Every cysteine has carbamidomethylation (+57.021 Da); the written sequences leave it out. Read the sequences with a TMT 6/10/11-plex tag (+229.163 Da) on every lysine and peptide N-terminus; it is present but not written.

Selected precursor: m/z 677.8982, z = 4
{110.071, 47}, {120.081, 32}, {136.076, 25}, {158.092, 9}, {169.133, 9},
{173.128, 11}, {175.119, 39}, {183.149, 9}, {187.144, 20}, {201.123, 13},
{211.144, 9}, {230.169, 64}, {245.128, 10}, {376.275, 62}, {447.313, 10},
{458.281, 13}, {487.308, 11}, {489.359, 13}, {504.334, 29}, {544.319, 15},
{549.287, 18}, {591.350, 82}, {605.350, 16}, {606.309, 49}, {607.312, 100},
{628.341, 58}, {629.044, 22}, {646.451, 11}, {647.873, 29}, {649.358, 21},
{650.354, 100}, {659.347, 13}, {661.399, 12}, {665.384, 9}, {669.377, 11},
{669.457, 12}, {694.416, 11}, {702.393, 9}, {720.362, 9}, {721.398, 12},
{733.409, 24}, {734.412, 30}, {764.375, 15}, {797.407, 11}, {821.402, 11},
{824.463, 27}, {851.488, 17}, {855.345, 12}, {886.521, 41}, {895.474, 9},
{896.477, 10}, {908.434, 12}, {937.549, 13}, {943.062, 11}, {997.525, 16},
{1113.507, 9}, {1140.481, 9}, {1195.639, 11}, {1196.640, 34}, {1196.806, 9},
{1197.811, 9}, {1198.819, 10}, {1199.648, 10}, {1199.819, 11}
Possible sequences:
1) ASKPMKPAASDLPVPAEGVR (strong, 90%)
PTMs: only the fixed ones
Monoisotopic mass: 2707.5663 Da
Matched intensity: 27%
Bond coverage: 5 of 19
Protein match: Caldesmon 1 (Cald1, E9QA15)
Position in protein: 666-685
Protein's organism: Mus musculus
Observed mass: 2707.564 Da
Peak annotations: 158.092 [y1-NH3] | 175.119 [y1] | 230.169 [whole tag] | 591.350 [b11+++] | 628.341 [y6] | 629.044 [b12+++] | 661.399 [b13+++] | 694.416 [b14+++] | 824.463 [y8] | 886.521 [b11++] | 937.549 [y9] | 943.062 [b12++]

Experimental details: The biological source of the sample is Mus musculus. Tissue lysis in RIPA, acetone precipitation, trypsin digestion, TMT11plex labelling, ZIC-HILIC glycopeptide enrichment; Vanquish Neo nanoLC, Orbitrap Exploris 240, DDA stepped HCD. Conditions of this sample: strain: C57BL/6N; sex: male and female mixed in TMT set. Proteins were subjected to digestion with trypsin. Fragmentation: HCD; instrument: Orbitrap Exploris 240.